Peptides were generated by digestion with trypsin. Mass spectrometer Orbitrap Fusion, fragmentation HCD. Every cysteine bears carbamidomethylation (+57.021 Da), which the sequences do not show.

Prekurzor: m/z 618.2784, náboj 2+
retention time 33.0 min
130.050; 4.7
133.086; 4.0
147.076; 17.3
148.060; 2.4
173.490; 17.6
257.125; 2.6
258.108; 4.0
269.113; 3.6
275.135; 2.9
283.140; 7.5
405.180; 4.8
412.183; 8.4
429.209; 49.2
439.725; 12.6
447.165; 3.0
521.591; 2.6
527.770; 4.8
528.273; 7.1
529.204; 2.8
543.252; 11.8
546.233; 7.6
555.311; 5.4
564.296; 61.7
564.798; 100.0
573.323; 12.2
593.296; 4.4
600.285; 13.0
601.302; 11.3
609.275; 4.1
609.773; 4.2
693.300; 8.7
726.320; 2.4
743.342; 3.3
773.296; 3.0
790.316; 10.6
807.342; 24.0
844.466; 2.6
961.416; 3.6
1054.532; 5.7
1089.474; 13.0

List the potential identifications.
M[Oxidation]GAGNVFNPGQQ
Assignment confidence: secure

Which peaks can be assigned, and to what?
147.076 = y1; 275.135 = y2; 429.209 = y4; 543.252 = y5; 447.165 = b5; 546.233 = b6; 693.300 = b7; 807.342 = b8; 961.416 = b10; 1089.474 = b11; 130.050 = y1-17; 257.125 = y2-18; 258.108 = y2-17; 412.183 = y4-17; 529.204 = b6-17; 743.342 = b8-64; 790.316 = b8-17; 609.275 = parent-18^2+; 283.140 = int(PGQ); 609.773 = parent-18^2+ isotope

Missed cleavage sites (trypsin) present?
Missed sites: 0.